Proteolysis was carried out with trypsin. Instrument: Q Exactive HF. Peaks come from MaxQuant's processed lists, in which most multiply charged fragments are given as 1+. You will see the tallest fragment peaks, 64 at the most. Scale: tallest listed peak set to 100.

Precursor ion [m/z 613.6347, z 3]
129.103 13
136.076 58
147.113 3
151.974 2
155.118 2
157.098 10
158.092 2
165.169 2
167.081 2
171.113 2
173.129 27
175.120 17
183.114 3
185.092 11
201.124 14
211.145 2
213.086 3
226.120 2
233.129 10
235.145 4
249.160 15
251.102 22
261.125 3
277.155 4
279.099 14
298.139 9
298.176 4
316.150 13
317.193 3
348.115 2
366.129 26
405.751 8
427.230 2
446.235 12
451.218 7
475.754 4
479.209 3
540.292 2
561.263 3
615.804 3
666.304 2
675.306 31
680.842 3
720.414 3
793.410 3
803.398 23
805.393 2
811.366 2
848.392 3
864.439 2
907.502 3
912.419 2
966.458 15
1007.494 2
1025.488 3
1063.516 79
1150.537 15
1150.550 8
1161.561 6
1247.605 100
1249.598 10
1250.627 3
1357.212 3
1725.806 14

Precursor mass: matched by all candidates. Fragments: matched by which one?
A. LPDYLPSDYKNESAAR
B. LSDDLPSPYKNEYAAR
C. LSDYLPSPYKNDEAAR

C.

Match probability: 0.99
Peaks accounted for:
136.076 imm. Y
157.098 int(PS-CO)
158.092 y1-NH3
167.081 int(PS-H2O)
173.129 a2
175.120 y1
183.114 b2-H2O
185.092 int(PS)
201.124 b2
211.145 int(LP)
233.129 int(PY-CO)
249.160 int(YL-CO)
251.102 int(DY-CO)
261.125 int(PY)
277.155 int(YL)
279.099 int(DY)
298.139 b3-H2O
298.176 int(LPS)
316.150 b3
317.193 y3
366.129 int(SDY)
446.235 y4
451.218 a4
479.209 b4
561.263 y5
675.306 y6
680.842 y12++
803.398 y7
966.458 y8
1063.516 y9
1150.550 y10
1247.605 y11
1725.806 y15